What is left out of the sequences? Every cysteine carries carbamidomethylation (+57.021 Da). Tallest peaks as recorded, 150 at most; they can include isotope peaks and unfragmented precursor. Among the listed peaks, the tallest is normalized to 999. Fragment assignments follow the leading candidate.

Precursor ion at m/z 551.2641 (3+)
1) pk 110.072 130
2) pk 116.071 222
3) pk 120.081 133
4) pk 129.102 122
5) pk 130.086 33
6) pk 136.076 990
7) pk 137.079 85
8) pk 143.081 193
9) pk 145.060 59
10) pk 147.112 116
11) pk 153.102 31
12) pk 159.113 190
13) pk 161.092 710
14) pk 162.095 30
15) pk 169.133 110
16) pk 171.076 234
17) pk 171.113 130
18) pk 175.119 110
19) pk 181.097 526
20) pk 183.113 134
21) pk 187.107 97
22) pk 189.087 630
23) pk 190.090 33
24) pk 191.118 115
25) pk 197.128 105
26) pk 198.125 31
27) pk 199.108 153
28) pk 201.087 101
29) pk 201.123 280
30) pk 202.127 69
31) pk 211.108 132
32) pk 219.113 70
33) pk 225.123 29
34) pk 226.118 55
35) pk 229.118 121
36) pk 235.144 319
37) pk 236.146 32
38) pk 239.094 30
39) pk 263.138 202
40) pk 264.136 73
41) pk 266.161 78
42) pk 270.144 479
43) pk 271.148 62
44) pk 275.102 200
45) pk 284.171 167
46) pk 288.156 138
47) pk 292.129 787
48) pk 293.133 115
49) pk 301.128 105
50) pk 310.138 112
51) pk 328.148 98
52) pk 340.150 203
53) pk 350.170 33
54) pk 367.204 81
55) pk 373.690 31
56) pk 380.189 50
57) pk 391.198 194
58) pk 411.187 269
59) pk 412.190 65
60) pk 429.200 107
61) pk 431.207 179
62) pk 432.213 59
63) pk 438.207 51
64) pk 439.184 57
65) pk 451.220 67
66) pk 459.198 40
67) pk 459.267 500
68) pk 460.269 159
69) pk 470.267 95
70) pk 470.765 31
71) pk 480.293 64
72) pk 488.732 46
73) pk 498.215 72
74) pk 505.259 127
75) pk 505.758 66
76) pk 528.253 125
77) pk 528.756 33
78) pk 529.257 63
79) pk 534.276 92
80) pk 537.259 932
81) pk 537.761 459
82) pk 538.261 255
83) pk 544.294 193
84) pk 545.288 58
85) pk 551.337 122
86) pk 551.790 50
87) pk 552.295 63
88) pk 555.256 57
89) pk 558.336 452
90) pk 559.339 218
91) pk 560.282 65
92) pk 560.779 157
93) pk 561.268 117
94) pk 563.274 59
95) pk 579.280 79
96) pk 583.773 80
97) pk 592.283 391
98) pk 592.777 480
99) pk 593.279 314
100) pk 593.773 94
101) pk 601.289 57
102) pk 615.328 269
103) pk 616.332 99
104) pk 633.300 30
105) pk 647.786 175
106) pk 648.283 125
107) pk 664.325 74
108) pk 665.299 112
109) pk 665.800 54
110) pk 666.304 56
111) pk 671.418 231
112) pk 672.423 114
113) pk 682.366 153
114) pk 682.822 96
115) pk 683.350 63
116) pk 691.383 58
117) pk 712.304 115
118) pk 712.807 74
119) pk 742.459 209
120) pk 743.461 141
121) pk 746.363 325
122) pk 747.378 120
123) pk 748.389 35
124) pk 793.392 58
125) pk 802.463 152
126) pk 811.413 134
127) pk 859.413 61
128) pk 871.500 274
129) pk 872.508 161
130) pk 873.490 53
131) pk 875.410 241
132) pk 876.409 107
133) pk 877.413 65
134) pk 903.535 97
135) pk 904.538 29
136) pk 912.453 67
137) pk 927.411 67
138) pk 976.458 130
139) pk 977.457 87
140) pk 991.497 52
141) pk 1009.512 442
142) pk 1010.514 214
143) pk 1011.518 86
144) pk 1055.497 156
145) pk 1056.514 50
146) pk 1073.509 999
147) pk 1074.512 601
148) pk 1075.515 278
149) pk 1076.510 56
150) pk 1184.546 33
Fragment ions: y1 at 147.112; y2 at 284.171; y3 at 431.207; y4 at 544.294; y5 at 615.328; y6 at 746.363; y6^2 at 373.690; y7 at 875.410; y7^2 at 438.207; y8 at 976.458; y8^2 at 488.732; y9 at 1073.509; y9^2 at 537.259; y10^2 at 601.289; y11^2 at 682.822; b2 at 189.087; b3 at 288.156; b4 at 451.220; b5 at 579.280; y1-H2O at 129.102; y1-NH3 at 130.086; y2-H2O at 266.161; y4-CH4SO at 480.293; y4-NH3^2 at 264.136; y6-CH4SO at 682.366; y7-CH4SO at 811.413; y7-H2O^2 at 429.200; y9-CH4SO at 1009.512; y9-H2O at 1055.497; y9-CH4SO^2 at 505.259; y9-H2O^2 at 528.253; y10-NH3 at 1184.546; y10-H2O^2 at 592.283; y10-NH3^2 at 592.777; b2-H2O at 171.076; b3-H2O at 270.144; b5-H2O at 561.268; a2 at 161.092; int(SV-CO) at 159.113; int(PT-CO) at 171.113; int(PT-H2O) at 181.097; int(SV) at 187.107; int(QP-CO) at 198.125; int(PT) at 199.108; int(QP) at 226.118; int(VY-CO) at 235.144; int(VY) at 263.138; int(YQ) at 292.129; int(PTE-H2O) at 310.138; int(PTE) at 328.148; int(SVY) at 350.170; int(VYQ) at 391.198; Imm-H at 110.072; Imm-Y at 136.076; Imm-Y+i at 137.079; a2+i at 162.095; b2+i at 190.090; int(VY-CO)+i at 236.146; b3-H2O+i at 271.148; int(YQ)+i at 293.133; y3+i at 432.213; y9-CH4SO^2+i at 505.758; y9-H2O^2+i at 528.756; y9^2+i at 537.761; y9^2+2i at 538.261; y10-NH3^2+i at 593.279; y5+i at 616.332; y7+i at 876.409; y7+2i at 877.413; y8+i at 977.457; y9-CH4SO+i at 1010.514; y9-CH4SO+2i at 1011.518; y9+i at 1074.512; y9+2i at 1075.515; y9+3i at 1076.510
ID: TSVYQPTEMALM(+15.99)HK
Match confidence: 0.99
Competing matches: none in contention
Molecular formula: C71H114N18O23S2
Cleavages seen: 12 of 13
Protein: G-protein coupled receptor family C group 5 member C (GPRC5C, Q9NQ84)
Species: Homo sapiens
Measured neutral mass: 1650.770 Da
Order taken from the database: T1-S2

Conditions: Source species: Homo sapiens. Fragmentation = HCD.